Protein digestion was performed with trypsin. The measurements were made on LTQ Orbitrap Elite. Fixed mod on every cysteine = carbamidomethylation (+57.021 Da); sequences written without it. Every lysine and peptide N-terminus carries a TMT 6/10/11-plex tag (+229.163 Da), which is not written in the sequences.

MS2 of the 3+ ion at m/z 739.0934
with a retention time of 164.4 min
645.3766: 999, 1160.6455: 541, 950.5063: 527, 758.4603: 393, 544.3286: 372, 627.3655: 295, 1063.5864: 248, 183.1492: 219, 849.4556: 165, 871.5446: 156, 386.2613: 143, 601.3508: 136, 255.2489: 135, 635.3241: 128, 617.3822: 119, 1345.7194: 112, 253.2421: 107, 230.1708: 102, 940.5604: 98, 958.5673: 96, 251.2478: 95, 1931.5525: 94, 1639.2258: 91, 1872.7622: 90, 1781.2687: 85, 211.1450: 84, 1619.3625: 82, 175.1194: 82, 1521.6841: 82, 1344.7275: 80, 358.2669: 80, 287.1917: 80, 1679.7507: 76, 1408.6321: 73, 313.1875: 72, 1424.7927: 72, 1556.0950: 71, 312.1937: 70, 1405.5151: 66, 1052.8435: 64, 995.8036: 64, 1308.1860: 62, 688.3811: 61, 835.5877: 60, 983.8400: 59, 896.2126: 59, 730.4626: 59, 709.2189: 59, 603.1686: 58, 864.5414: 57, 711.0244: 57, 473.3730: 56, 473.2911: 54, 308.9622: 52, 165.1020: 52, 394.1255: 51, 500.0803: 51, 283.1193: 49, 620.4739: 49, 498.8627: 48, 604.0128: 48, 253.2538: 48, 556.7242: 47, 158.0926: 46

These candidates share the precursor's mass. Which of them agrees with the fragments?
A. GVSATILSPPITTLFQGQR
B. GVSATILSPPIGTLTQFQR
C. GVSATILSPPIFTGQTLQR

A, which is GVSATILSPPITTLFQGQR. Matching b and y ions: 15 for A, 13 for B and 13 for C.

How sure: high
Close rivals: GVSATILSPPITTIFQGQR (very low)
Fragment matches for the first candidate: 175.1194: y(1) | 635.3241: y(5) | 849.4556: y(7) | 950.5063: y(8) | 1063.5864: y(9) | 1160.6455: y(10) | 1344.7275: y(12) | 287.1917: b(1) | 386.2613: b(2) | 473.2911: b(3) | 544.3286: b(4) | 645.3766: b(5) | 758.4603: b(6) | 871.5446: b(7) | 958.5673: b(8) | 158.0926: y(1)-NH3 | 627.3655: b(5)-H2O | 940.5604: b(8)-H2O | 358.2669: a(2) | 617.3822: a(5) | 730.4626: a(6) | 183.1492: int. PI-CO | 211.1450: int. PI | 312.1937: int. PIT | 230.1708: whole tag | 1345.7194: y(12) M+1